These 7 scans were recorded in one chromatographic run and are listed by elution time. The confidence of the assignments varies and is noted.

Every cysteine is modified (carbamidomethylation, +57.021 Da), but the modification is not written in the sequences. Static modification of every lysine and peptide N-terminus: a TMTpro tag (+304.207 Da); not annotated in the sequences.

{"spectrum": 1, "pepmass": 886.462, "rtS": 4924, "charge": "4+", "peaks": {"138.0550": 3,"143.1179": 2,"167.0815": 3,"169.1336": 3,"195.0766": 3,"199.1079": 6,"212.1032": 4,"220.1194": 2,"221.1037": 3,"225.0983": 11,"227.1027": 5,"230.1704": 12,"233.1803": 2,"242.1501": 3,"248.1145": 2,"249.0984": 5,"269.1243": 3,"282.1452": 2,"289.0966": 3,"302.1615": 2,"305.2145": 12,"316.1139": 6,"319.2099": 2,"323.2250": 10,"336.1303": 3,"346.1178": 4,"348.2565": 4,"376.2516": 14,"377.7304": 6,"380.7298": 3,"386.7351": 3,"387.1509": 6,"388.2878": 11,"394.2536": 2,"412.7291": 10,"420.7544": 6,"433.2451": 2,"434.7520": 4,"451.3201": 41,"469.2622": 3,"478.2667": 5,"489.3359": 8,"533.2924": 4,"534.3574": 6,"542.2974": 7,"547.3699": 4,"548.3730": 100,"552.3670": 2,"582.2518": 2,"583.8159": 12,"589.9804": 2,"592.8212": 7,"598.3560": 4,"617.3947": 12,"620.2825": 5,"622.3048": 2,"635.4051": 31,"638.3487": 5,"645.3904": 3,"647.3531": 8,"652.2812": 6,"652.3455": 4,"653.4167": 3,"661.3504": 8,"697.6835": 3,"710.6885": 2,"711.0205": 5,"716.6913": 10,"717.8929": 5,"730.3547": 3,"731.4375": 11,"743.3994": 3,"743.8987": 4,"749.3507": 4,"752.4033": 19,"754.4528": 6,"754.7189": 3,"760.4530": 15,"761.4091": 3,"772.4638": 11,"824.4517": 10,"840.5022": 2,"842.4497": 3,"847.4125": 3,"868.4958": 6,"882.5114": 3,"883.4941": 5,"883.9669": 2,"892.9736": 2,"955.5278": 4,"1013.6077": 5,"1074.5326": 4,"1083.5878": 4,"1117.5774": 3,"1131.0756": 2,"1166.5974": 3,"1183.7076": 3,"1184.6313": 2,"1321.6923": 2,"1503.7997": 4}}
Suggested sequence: AIQNHSQTHLS[Phospho]PTTCQGIAVLQHSPK via the M+1 peak (95%)
Fragment matches:
| m/z | ion |
|---|---|
| 199.1079 | internal PT |
| 225.0983 | internal HS |
| 242.1501 | internal IQ |
| 289.0966 | internal CQ |
| 305.2145 | whole tag |
| 346.1178 | internal CQG |
| 348.2565 | a1 |
| 376.2516 | b1 |
| 377.7304 | y4-H2O++ |
| 386.7351 | y4++ |
| 434.7520 | b5++ |
| 451.3201 | y1 |
| 469.2622 | b6-H2O++ |
| 478.2667 | b6++ |
| 489.3359 | b2 |
| 533.2924 | b7-H2O++ |
| 542.2974 | b7++ |
| 548.3730 | y2 |
| 583.8159 | b8-H2O++ |
| 592.8212 | b8++ |
| 617.3947 | b3 |
| 635.4051 | y3 |
| 652.3455 | b9-H2O++ |
| 661.3504 | b9++ |
| 717.8929 | b10++ |
| 731.4375 | b4 |
| 749.3507 | b17+++ |
| 752.4033 | b11-H3PO4++ |
| 754.4528 | y4-H2O |
| 772.4638 | y4 |
| 840.5022 | a5 |
| 868.4958 | b5 |
| 882.5114 | y5-H2O |
| 883.4941 | y5-NH3 |
| 955.5278 | b6 |
| 1013.6077 | y6 |
| 1074.5326 | b17-H3PO4++ |
| 1083.5878 | b7 |
| 1131.0756 | b18-H3PO4++ |
| 1166.5974 | b19-H3PO4++ |
| 1183.7076 | y8 |
| 1184.6313 | b8 |
| 1321.6923 | b9 |
| 1503.7997 | b11-H3PO4 |

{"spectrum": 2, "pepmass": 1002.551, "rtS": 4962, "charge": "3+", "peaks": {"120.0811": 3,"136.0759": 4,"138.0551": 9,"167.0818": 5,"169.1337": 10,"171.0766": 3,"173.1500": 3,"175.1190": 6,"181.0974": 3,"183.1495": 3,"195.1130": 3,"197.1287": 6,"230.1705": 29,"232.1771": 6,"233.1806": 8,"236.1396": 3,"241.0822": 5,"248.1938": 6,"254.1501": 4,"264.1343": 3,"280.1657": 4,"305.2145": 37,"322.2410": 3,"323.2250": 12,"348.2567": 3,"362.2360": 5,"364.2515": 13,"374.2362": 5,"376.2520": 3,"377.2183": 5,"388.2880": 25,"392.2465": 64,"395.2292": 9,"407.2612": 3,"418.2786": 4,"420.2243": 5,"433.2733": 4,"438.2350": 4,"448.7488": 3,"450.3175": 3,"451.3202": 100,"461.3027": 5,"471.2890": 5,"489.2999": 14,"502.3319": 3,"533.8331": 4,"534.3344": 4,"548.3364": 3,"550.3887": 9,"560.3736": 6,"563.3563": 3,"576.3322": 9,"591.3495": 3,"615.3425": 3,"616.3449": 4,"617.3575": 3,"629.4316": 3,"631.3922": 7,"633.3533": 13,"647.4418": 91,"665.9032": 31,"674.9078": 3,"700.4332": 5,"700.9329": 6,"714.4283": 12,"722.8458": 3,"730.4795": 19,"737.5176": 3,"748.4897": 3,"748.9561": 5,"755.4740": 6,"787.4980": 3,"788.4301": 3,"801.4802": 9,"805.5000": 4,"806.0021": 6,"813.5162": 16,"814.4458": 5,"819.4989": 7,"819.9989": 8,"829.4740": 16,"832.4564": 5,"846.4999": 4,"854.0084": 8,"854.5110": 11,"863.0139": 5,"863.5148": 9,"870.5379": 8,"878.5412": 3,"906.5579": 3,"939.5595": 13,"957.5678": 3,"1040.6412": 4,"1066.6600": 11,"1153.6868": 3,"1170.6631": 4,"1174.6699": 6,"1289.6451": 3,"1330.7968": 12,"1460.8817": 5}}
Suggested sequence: SPSGPVKS[Phospho]PPLS[Phospho]PVGTTPVK via the M+1 peak (65%); SPSGPVKS[Phospho]PPLSPVGTT[Phospho]PVK via the M+1 peak (20%); SPSGPVKS[Phospho]PPLSPVGT[Phospho]TPVK via the M+1 peak (10%)
Positional isomers that this scan does not fully resolve.
Fragment matches, assuming the first:
| m/z | ion |
|---|---|
| 169.1337 | internal PV-CO |
| 195.1130 | internal PP |
| 197.1287 | internal PV |
| 254.1501 | internal GPV |
| 305.2145 | whole tag |
| 364.2515 | a1 |
| 392.2465 | b1 |
| 438.2350 | internal PSGPV |
| 451.3202 | y1 |
| 461.3027 | a2 |
| 471.2890 | b2-H2O |
| 489.2999 | b2 |
| 548.3364 | a3 |
| 550.3887 | y2 |
| 576.3322 | b3 |
| 615.3425 | b4-H2O |
| 616.3449 | b4-H2O isotope |
| 629.4316 | y3-H2O |
| 631.3922 | b7++ |
| 633.3533 | b4 |
| 647.4418 | y3 |
| 665.9032 | b8-H3PO4++ |
| 714.4283 | b9-H3PO4++ |
| 730.4795 | y4-H2O |
| 748.4897 | y4 |
| 801.4802 | a6 |
| 819.4989 | b11-H3PO4++ |
| 819.9989 | b11-H3PO4++ isotope |
| 829.4740 | b6 |
| 870.5379 | internal PSGPVK |
| 906.5579 | y6 |
| 1330.7968 | b8-H3PO4 |

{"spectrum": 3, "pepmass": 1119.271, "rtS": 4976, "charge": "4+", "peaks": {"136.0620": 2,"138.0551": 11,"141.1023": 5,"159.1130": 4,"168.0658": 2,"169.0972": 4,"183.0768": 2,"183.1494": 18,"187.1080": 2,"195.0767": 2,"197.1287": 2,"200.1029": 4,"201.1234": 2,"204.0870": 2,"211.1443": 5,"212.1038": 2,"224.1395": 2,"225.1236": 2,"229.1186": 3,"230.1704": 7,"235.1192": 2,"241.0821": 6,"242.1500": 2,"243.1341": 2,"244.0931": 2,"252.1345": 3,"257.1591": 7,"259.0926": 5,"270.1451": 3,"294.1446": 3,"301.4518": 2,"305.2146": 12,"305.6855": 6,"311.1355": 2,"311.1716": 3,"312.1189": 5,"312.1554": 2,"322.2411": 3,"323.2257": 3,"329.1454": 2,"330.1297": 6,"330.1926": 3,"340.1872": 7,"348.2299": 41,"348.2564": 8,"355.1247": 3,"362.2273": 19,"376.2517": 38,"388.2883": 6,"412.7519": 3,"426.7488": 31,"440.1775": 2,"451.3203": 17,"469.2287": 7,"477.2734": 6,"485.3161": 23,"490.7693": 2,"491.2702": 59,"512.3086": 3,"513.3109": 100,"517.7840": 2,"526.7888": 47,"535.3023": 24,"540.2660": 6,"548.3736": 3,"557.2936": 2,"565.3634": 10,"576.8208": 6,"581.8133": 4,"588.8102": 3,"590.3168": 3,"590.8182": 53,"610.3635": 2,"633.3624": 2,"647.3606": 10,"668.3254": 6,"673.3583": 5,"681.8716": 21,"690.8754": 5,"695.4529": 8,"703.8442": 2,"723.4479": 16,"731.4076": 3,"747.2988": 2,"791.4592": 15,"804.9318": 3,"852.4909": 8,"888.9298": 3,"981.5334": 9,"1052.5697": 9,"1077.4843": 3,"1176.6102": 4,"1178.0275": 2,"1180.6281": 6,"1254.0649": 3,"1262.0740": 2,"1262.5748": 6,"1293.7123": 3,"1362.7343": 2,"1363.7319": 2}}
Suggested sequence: AHPIEEAQLSVEENPATTCTDELENDCRS[Phospho]PENK via the M+2 peak (99%)
Fragment matches:
| m/z | ion |
|---|---|
| 141.1023 | internal PA-CO |
| 159.1130 | internal SV-CO |
| 169.0972 | internal PA |
| 183.1494 | internal PI-CO |
| 187.1080 | internal SV |
| 200.1029 | internal AQ |
| 201.1234 | internal LS |
| 211.1443 | internal PI |
| 212.1038 | internal NP |
| 225.1236 | internal IE-H2O |
| 229.1186 | internal VE |
| 235.1192 | internal HP |
| 241.0821 | internal EE-H2O |
| 242.1500 | internal QL |
| 243.1341 | internal IE |
| 244.0931 | internal EN |
| 252.1345 | internal PAT-H2O |
| 257.1591 | b2++ |
| 259.0926 | internal EE |
| 270.1451 | internal PAT |
| 305.2146 | whole tag |
| 305.6855 | b3++ |
| 311.1355 | internal EAQ-H2O |
| 312.1189 | internal EEA-H2O |
| 329.1454 | internal EAQ |
| 330.1297 | internal EEA |
| 340.1872 | internal PIE |
| 348.2564 | a1 |
| 362.2273 | b4++ |
| 376.2517 | b1 |
| 426.7488 | b5++ |
| 451.3203 | y1 |
| 469.2287 | internal PIEE |
| 485.3161 | a2 |
| 491.2702 | b6++ |
| 513.3109 | b2 |
| 517.7840 | b7-H2O++ |
| 526.7888 | b7++ |
| 540.2660 | internal PIEEA |
| 565.3634 | y2 |
| 581.8133 | b8-H2O++ |
| 588.8102 | y7-H3PO4++ |
| 590.8182 | b8++ |
| 610.3635 | b3 |
| 647.3606 | b9++ |
| 668.3254 | internal PIEEAQ |
| 681.8716 | b10-H2O++ |
| 690.8754 | b10++ |
| 695.4529 | a4 |
| 723.4479 | b4 |
| 731.4076 | b11-H2O++ |
| 791.4592 | y4 |
| 804.9318 | b12++ |
| 852.4909 | b5 |
| 888.9298 | y12-H3PO4++ |
| 981.5334 | b6 |
| 1052.5697 | b7 |
| 1176.6102 | y7-H3PO4 |
| 1178.0275 | y17-H3PO4++ |
| 1180.6281 | b8 |
| 1262.0740 | y19-H3PO4++ |
| 1262.5748 | y19-H3PO4++ isotope |
| 1293.7123 | b9 |
| 1362.7343 | b10-H2O |
| 1363.7319 | b10-H2O isotope |

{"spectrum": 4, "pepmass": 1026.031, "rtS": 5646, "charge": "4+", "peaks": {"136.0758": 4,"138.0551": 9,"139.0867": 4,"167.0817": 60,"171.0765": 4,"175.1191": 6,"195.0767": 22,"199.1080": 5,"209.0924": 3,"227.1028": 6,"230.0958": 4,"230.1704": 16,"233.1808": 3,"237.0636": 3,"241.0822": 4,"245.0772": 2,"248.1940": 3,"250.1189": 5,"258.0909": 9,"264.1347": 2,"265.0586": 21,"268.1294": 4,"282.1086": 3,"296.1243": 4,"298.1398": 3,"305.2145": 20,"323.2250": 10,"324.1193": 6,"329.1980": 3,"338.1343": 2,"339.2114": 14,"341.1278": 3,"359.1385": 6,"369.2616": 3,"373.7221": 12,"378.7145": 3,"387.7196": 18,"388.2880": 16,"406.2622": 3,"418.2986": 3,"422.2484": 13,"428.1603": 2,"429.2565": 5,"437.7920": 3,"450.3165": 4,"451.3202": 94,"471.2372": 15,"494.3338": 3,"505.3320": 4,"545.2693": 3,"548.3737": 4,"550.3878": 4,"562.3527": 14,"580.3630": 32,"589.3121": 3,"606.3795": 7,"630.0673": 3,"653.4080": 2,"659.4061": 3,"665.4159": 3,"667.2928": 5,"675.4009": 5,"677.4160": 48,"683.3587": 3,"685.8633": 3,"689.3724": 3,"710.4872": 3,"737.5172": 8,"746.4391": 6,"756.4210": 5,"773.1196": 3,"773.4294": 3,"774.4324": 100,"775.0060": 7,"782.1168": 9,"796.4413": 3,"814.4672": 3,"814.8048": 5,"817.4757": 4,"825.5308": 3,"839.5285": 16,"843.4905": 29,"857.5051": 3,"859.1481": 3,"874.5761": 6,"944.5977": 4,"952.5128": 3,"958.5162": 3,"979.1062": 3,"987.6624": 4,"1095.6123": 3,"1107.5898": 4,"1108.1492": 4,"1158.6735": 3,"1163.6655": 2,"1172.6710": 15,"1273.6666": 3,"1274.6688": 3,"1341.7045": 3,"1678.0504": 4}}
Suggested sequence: KHIKEEPLS[Phospho]EEEPCTSTAVPS[Phospho]PEK via the M+2 peak (95%)
Fragment matches:
| m/z | ion |
|---|---|
| 199.1080 | internal EP-CO |
| 209.0924 | internal EP-H2O |
| 227.1028 | internal EP |
| 230.0958 | internal PC-CO |
| 237.0636 | internal PS[Phospho]-CO |
| 258.0909 | internal PC |
| 265.0586 | internal PS[Phospho] |
| 305.2145 | whole tag |
| 339.2114 | y3++ |
| 341.1278 | internal PCT-H2O |
| 359.1385 | internal PCT |
| 369.2616 | b1++ |
| 373.7221 | y4-H3PO4++ |
| 422.2484 | y5-H3PO4++ |
| 437.7920 | b2++ |
| 451.3202 | y1 |
| 471.2372 | y5++ |
| 494.3338 | b3++ |
| 562.3527 | y2-H2O |
| 580.3630 | y2 |
| 630.0673 | b8+++ |
| 659.4061 | y3-H2O |
| 677.4160 | y3 |
| 710.4872 | b4++ |
| 737.5172 | b1 |
| 746.4391 | y4-H3PO4 |
| 775.0060 | b5++ |
| 839.5285 | b6++ |
| 843.4905 | y5-H3PO4 |
| 874.5761 | b2 |
| 944.5977 | b8++ |
| 979.1062 | b9-H3PO4++ |
| 987.6624 | b3 |
| 1108.1492 | b11-H3PO4++ |
| 1172.6710 | b12-H3PO4++ |
| 1678.0504 | b6 |

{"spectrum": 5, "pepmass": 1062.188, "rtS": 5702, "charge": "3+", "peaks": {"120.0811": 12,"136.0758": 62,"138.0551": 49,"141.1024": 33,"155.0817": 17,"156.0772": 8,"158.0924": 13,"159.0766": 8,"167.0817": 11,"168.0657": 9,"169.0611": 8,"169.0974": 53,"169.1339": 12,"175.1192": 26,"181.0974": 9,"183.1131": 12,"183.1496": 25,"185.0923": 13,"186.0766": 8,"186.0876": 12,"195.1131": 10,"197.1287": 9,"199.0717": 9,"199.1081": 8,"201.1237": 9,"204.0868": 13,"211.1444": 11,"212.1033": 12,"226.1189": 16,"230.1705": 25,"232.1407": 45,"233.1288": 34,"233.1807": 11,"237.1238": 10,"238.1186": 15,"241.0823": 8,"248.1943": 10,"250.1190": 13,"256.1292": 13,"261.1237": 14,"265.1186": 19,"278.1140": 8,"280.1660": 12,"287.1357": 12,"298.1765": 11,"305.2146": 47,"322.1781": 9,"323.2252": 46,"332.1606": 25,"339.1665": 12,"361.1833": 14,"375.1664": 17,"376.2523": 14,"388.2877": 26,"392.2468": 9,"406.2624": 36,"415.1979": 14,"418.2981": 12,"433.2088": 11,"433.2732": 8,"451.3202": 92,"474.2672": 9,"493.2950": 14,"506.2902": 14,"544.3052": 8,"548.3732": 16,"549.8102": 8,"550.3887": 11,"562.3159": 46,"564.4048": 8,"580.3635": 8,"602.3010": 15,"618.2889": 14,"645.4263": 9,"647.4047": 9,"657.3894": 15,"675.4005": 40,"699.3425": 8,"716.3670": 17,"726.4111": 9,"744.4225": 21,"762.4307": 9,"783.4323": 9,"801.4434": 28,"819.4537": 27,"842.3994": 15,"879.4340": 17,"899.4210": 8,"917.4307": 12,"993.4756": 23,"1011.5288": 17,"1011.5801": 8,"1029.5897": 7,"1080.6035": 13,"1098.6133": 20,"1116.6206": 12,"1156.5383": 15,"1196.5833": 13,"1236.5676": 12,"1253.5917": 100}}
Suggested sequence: TSS[Phospho]ISGPLSPAYTGQVPYNYNQLEGR via the M+1 peak (95%)
Fragment matches:
| m/z | ion |
|---|---|
| 136.0758 | Y immonium |
| 158.0924 | y1-NH3 |
| 175.1192 | y1 |
| 181.0974 | y3++ |
| 232.1407 | y2 |
| 238.1186 | internal SPA-H2O |
| 256.1292 | internal SPA |
| 280.1660 | internal PLS-H2O |
| 287.1357 | internal TGQ |
| 298.1765 | internal PLS |
| 305.2146 | whole tag |
| 332.1606 | internal PAY |
| 361.1833 | y3 |
| 375.1664 | internal PYN |
| 406.2624 | b1 |
| 433.2088 | internal PAYT |
| 474.2672 | y4 |
| 493.2950 | b2 |
| 562.3159 | b3-H3PO4 |
| 618.2889 | y10-H2O++ |
| 675.4005 | b4-H3PO4 |
| 699.3425 | y6-NH3 |
| 716.3670 | y6 |
| 762.4307 | b5-H3PO4 |
| 819.4537 | b6-H3PO4 |
| 842.3994 | b5-H2O |
| 879.4340 | y7 |
| 899.4210 | b6-H2O |
| 917.4307 | b6 |
| 993.4756 | y8 |
| 1029.5897 | b8-H3PO4 |
| 1116.6206 | b9-H3PO4 |
| 1156.5383 | y9 |
| 1196.5833 | b9-H2O |
| 1236.5676 | y10-NH3 |
| 1253.5917 | y10 |

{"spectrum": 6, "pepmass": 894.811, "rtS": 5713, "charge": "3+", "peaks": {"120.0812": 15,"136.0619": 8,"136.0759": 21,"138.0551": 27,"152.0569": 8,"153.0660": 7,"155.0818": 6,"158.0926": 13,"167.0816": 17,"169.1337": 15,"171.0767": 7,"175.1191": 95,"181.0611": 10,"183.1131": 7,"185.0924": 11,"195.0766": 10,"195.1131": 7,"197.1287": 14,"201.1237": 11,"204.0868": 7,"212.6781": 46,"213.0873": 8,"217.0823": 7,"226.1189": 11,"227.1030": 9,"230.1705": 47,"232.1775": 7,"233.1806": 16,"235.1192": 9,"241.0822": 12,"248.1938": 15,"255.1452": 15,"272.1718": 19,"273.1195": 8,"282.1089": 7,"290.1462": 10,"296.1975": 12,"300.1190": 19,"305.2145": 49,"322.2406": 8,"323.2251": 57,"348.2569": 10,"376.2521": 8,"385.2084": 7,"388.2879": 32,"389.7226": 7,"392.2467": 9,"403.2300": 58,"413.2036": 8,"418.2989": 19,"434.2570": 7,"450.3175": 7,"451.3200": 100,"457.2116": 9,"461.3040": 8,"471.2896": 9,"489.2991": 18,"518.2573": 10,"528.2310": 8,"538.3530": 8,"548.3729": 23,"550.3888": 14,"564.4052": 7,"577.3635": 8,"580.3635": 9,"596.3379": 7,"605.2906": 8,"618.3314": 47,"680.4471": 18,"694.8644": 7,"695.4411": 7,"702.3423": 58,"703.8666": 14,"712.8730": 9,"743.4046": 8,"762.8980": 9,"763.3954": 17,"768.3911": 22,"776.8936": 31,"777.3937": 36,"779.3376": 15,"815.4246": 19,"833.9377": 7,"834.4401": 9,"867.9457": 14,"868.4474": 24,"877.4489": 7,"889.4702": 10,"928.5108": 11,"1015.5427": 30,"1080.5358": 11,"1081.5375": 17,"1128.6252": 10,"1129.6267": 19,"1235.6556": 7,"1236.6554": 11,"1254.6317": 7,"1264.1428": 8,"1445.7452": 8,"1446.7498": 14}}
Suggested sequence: SRTEQLTDSTEISLLPSDIDR via the M+2 peak (99%)
Fragment matches:
| m/z | ion |
|---|---|
| 158.0926 | y1-NH3 |
| 175.1191 | y1 |
| 273.1195 | y2-NH3 |
| 282.1089 | internal PSD-H2O |
| 290.1462 | y2 |
| 300.1190 | internal PSD |
| 305.2145 | whole tag |
| 389.7226 | b4++ |
| 392.2467 | b1 |
| 403.2300 | y3 |
| 413.2036 | internal LPSD |
| 518.2573 | y4 |
| 528.2310 | internal PSDID |
| 605.2906 | y5 |
| 618.3314 | b8++ |
| 702.3423 | y6 |
| 776.8936 | b11++ |
| 777.3937 | b11++ isotope |
| 815.4246 | y7 |
| 867.9457 | b13-H2O++ |
| 868.4474 | b13-H2O++ isotope |
| 889.4702 | b5-NH3 |
| 928.5108 | y8 |
| 1015.5427 | y9 |
| 1128.6252 | y10 |
| 1129.6267 | y10 isotope |
| 1235.6556 | b8 |
| 1236.6554 | b8 isotope |
| 1445.7452 | y13 |
| 1446.7498 | y13 isotope |

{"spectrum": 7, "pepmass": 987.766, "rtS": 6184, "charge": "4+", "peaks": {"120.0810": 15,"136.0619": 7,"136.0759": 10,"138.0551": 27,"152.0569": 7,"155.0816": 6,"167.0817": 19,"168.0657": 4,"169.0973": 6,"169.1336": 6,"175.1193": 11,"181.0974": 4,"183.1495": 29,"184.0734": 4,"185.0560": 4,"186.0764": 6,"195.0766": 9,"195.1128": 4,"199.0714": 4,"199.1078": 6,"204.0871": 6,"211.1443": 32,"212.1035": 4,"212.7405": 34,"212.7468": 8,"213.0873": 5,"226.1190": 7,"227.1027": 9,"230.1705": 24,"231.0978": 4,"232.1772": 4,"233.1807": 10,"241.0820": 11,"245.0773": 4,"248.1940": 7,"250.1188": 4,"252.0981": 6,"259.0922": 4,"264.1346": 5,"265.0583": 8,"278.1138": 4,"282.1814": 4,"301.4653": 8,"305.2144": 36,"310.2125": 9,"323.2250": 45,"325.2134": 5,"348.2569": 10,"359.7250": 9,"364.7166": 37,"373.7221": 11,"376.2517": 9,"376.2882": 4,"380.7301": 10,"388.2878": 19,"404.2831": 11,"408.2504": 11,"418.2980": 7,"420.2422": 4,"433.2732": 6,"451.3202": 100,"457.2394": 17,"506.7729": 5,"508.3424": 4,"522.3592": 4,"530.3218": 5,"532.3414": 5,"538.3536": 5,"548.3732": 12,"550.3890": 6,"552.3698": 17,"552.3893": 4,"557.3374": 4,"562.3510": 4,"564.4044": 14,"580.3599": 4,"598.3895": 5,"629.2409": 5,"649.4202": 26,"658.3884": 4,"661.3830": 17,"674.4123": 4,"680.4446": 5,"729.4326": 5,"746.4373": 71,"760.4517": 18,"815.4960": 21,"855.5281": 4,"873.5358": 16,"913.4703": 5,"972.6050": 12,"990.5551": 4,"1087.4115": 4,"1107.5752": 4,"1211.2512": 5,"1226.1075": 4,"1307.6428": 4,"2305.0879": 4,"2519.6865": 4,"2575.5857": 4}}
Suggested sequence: VQEVLVSAEEETEHPGNSATEALPLVPS[Phospho]PTK via the M+1 peak (85%)
Fragment matches:
| m/z | ion |
|---|---|
| 282.1814 | internal ALP |
| 305.2144 | whole tag |
| 310.2125 | internal PLV |
| 325.2134 | y3++ |
| 359.7250 | y4-H3PO4++ |
| 376.2882 | a1 |
| 404.2831 | b1 |
| 408.2504 | y5-H3PO4++ |
| 451.3202 | y1 |
| 457.2394 | y5++ |
| 506.7729 | y6++ |
| 532.3414 | b2 |
| 552.3698 | y2 |
| 649.4202 | y3 |
| 661.3830 | b3 |
| 760.4517 | b4 |
| 815.4960 | y5-H3PO4 |
| 855.5281 | b5-H2O |
| 873.5358 | b5 |
| 913.4703 | y5 |
| 972.6050 | b6 |

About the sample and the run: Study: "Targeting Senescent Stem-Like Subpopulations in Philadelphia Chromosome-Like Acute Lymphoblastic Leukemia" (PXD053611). The sample is from Mus musculus. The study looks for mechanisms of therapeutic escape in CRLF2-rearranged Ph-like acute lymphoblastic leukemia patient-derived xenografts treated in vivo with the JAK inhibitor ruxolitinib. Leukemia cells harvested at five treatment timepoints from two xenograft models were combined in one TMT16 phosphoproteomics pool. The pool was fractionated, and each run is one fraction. Sample details: run type: fraction series; material: leukemia cells from xenograft; health: CRLF2-rearranged Ph-like B-cell acute lymphoblastic leukemia; treatment: ruxolitinib in vivo; extract: TiO2 phosphopeptide enrichment; mixed channels: ruxolitinib 0, 3, 7, 28, 56 days in two xenograft models; fraction: 16. Proteolysis was carried out with trypsin. The instrument in this experiment was Q Exactive HF; ions were fragmented by HCD.